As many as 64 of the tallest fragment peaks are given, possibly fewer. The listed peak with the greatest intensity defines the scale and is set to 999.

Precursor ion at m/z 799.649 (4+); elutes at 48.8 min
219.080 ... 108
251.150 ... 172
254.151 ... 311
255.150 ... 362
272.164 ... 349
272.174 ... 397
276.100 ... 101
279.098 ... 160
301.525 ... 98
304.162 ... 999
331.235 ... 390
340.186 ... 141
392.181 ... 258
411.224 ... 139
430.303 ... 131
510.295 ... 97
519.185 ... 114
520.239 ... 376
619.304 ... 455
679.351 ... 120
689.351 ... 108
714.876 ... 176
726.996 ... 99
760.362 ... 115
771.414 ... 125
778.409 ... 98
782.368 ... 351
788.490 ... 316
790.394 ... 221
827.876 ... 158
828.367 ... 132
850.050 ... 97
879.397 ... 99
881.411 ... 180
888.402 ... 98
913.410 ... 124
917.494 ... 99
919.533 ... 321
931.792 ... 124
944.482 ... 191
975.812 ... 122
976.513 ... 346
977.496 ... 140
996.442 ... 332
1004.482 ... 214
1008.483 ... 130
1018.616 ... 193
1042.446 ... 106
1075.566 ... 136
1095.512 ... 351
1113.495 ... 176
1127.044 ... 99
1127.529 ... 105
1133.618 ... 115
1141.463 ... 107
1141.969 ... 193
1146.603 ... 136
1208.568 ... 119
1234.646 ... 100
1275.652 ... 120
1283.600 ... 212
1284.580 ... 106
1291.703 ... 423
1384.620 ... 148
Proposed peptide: ALSMGADKAVHVEDDDLHGTDVMGTSLVLAK
ID confidence: 99%
Molecular formula: C135H223N37O48S2
Cleavages seen: 16 of 30
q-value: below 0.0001
Source protein: Electron transfer flavoprotein subunit beta (OGH68_04230, A0ABY6I383)
Position in protein: 76-106
Protein's organism: Streptomyces peucetius
Observed mass: 3194.567 Da
Peaks accounted for: 254.15 is b3-H2O | 272.16 is b3 | 276.10 is int SMG | 331.24 is y3 | 430.30 is y4 | 714.88 is y14++ | 771.41 is y15++ | 788.49 is y8 | 827.88 is b16++ | 919.53 is y9 | 931.79 is y27+++ | 944.48 is b10 | 1004.48 is y29+++ | 1008.48 is y19++ | 1018.62 is y10 | 1133.62 is y11 | 1275.65 is y24++ | 1283.60 is b25++ | 1291.70 is y13
Likely also present: WISSNHYDC[Carbamidomethyl]SYEMHTGLAEMYVTDER (4+, m/z 799.34): 304.16 is y2 | 520.24 is y4 | 619.30 is y5 | 782.37 is y6 | 888.40 is b7 | 913.41 is y7 | 1113.50 is y9

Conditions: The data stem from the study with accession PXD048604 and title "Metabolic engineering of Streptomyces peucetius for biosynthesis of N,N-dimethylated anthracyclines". Origin (species): Streptomyces peucetius subsp. caesius. Enzyme: trypsin. Note that the data were acquired on Q Exactive HF with HCD fragmentation.